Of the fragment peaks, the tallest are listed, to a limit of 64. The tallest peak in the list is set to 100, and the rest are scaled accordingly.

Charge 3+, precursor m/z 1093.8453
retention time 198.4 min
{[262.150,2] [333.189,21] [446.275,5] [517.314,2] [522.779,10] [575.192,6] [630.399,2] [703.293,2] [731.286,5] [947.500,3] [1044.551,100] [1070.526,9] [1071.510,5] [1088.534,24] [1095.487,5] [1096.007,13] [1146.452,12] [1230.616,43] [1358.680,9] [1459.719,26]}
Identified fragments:
| m/z | ion |
|---|---|
| 262.15 | y2 |
| 333.19 | y3 |
| 446.28 | y4 |
| 517.31 | y5 |
| 630.40 | y6 |
| 947.50 | y9 |
| 1044.55 | y10 |
| 522.78 | y10++ |
| 1230.62 | y12 |
| 1358.68 | y13 |
| 1459.72 | y14 |
Sequence: DVGSVGQFAGGVPAM[Oxidation]C[Carbamidomethyl]DGVTQGEPGMELAIASR
Conf.: 90%
Close rivals: none
Mass error: +4.1 ppm
Explained intensity: 73%
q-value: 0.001
From protein: Phosphogluconate dehydratase (edd, A0AAW4BUN2)
Protein positions: 97-129
Measured neutral mass: 3278.514 Da

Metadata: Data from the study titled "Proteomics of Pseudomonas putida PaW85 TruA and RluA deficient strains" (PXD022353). The biological material was derived from Pseudomonas putida KT2440. Sample details: strain: PaW85 (KT2440 isogenic); material: whole cells; genotype: wild type; medium: M9 glucose + casamino acids; time: mid-log phase. Proteolysis was carried out with trypsin. Source instrument: LTQ Orbitrap XL.